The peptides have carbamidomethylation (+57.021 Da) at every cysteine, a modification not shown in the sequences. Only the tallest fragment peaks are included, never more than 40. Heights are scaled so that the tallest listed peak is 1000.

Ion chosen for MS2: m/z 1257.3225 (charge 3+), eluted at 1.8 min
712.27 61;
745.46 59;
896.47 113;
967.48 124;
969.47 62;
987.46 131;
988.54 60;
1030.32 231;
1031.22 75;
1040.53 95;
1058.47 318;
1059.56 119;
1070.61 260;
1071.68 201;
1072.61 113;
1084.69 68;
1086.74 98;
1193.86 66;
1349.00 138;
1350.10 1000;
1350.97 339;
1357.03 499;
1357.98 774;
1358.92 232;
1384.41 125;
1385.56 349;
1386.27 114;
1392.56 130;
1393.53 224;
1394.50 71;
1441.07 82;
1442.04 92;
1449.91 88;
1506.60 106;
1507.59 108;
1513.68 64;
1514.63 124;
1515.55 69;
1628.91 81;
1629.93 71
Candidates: not identified
Precursor neutral mass: 3768.946 Da

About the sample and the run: Proteins were digested with trypsin. The mass spectrometer was LTQ Orbitrap Velos. Low-resolution MS/MS; allow 0.5 m/z on fragment masses.